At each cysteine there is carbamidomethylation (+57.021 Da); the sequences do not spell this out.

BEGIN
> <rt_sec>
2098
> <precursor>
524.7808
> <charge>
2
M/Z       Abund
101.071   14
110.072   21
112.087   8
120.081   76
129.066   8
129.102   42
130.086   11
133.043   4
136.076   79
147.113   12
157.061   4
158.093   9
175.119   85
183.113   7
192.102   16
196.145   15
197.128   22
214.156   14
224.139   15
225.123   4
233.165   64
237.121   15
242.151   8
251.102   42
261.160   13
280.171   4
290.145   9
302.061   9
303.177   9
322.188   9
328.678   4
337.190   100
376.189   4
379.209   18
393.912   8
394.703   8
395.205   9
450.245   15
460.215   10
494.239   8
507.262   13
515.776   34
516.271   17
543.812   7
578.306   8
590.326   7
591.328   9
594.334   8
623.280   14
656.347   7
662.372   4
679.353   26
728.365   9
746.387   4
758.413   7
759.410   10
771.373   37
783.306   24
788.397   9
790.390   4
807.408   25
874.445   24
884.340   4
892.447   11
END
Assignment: QLQTQFQR
Assignment confidence: 0.99
Precursor error: +0.9 ppm
Matched intensity: 36%
Bond coverage: 6 of 7
From protein: UDP-glucose glycoprotein glucosyltransferase 1 (UGGT1, A0ABI7YAP5)
Residues whose order the peaks leave open: Q1-L2
Assigned peaks: a1 101.071, R-NH3 immonium 112.087, F immonium 120.081, y1-NH3 158.093, y1 175.119, a2 214.156, b2-H2O 224.139, b2-NH3 225.123, b2 242.151, y2 303.177, y6-H2O++ 395.205, y3 450.245, precursor-H2O++ 515.776, precursor-NH3++ 516.271, y4 578.306, y5 679.353, b6-H2O 728.365, b6 746.387, y6-NH3 790.390, y6 807.408, b7 874.445

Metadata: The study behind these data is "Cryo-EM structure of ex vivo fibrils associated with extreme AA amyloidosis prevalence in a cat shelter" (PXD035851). Organism: Felis catus. Experimental condition: strain: domestic short hair; material: kidney; health: AA amyloidosis with renal failure; setting: animal shelter. The sample was digested using trypsin. Fragmentation by HCD; spectra measured on Q Exactive.